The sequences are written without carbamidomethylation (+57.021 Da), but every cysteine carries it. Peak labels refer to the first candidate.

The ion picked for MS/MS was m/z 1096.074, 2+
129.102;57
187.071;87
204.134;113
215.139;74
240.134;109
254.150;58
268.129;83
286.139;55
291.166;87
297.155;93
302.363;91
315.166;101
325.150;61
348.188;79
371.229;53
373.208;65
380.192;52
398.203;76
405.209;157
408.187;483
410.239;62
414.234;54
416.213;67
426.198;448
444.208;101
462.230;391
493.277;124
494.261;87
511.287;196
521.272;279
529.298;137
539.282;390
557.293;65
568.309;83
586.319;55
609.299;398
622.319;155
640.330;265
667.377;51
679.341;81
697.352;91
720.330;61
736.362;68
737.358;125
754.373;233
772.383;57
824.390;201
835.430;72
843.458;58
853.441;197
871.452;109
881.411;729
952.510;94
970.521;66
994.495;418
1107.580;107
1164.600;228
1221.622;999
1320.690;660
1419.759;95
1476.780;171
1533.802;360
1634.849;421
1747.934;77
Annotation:
y2 +GK 204.134
y3 +S 291.166
y4 +G 348.188
y5 +G 405.209
y6 +G 462.230
y7 +F 609.299
y8 +Q 737.358
y9 +S 824.390
y10 +G 881.411
y11 +L 994.495
y12 +L 1107.580
y13 +G 1164.600
y14 +G 1221.622
y15 +V 1320.690
y16 +V 1419.759
y17 +G 1476.780
y18 +G 1533.802
y19 +T 1634.849
y20 +I 1747.934
b2 +EG 187.071
b3 +V 286.139
b5 +GT 444.208
b6 +I 557.293
b9 +TGG 772.383
b10 +V 871.452
b11 +V 970.521
y1-H2O 129.102
y8-NH3 720.330
b3-H2O 268.129
b4-H2O 325.150
b5-H2O 426.198
b6-H2O 539.282
b7-H2O 640.330
b8-H2O 697.352
b9-H2O 754.373
b10-H2O 853.441
b11-H2O 952.510
a5 416.213
a6 529.298
a10 843.458
int. TI 215.139
int. GVGT 315.166
int. VGTI 371.229
int. GTIT 373.208
Match: EGVGTITGGVVGGLLGSQFGGGSGK
Estimated probability: 0.99
Modifications: none
Share of listed intensity explained: 79%
Bond coverage: 21 of 24
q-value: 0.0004
Observed mass: 2190.133 Da
Residues the ladder does not order: E1-G2, G4-T5, G24-K25

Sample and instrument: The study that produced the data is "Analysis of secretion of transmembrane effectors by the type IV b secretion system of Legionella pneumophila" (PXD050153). The sample is from Legionella pneumophila. Enzyme used for proteolysis: trypsin. The peptide ions were fragmented by HCD; the mass spectrometer was Q Exactive.